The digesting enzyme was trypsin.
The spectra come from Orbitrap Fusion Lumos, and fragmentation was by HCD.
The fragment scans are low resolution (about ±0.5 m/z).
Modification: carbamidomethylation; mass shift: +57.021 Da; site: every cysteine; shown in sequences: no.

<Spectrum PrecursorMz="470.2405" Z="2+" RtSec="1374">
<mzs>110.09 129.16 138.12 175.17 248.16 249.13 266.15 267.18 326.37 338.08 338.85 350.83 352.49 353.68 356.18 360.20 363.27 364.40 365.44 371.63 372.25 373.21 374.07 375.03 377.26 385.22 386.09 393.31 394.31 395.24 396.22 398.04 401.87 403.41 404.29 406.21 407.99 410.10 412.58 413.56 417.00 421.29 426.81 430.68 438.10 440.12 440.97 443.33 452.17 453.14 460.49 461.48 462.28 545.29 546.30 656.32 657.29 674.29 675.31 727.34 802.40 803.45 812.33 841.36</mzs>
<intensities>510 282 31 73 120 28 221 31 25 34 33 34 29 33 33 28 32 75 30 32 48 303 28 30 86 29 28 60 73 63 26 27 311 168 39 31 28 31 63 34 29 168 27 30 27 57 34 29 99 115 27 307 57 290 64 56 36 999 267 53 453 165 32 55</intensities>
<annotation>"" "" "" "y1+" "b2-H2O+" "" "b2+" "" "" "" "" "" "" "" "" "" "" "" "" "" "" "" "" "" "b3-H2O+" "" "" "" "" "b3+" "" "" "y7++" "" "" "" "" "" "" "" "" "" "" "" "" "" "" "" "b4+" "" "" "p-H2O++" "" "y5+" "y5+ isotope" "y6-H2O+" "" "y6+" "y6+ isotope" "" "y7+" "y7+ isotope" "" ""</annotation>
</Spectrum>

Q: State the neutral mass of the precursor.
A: It comes to 938.466 Da, via (m/z − 1.00728) × 2.

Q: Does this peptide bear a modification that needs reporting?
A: None to report.

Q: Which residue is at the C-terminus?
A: Residue: arginine (R).

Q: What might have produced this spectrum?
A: HKEGANQR
Confidence: high

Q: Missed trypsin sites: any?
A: Missed sites: 1, after K2.

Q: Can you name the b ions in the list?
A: b2, b3 and b4.

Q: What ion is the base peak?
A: The signal at m/z 674.29 corresponds to y6+, namely the last 6 residues (EGANQR), charge 1+.

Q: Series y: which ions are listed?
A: y1, y5, y6 and y7.